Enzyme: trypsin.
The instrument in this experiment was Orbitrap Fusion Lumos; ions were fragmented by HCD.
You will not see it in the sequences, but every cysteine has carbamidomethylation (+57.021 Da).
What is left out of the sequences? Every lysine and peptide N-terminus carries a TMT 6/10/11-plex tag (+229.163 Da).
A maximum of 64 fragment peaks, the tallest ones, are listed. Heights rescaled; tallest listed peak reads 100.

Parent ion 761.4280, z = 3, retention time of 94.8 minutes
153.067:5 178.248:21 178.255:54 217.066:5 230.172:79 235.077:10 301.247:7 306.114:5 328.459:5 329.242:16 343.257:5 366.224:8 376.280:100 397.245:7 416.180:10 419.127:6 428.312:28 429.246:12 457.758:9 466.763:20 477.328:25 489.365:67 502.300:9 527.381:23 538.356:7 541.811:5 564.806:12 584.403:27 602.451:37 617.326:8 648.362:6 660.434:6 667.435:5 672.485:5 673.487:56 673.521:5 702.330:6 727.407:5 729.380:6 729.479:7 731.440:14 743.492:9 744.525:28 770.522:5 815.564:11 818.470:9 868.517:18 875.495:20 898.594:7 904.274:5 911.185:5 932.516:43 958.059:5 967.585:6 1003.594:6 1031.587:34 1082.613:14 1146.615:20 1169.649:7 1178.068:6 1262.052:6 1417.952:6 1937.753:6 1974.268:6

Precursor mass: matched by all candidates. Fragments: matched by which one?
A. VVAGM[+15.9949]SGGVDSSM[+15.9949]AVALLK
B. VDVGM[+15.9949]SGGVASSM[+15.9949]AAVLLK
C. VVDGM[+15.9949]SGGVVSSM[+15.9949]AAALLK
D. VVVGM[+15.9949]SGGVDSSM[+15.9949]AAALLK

D, sequence VVVGM[+15.9949]SGGVDSSM[+15.9949]AAALLK. How many b and y ions match? 6 for A, 4 for B, 9 for C and 16 for D.

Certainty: firm, 99%
Labelled peaks: internal-M[+15.9949]S-18 217.066, cleaved tag 230.172, internal-M[+15.9949]S 235.077, a_1 301.247, internal-SM[+15.9949]A 306.114, b_1 329.242, y_1 376.280, b_2 428.312, y_2 489.365, b_3 527.381, b_4 584.403, y_3 602.451, y_4 673.487, b_5 731.440, y_5 744.525, y_6 815.564, b_6 818.470, b_8-64 868.517, b_7 875.495, b_8 932.516, b_9-64 967.585, a_9 1003.594, b_9 1031.587, b_10-64 1082.613, b_10 1146.615, b_11-64 1169.649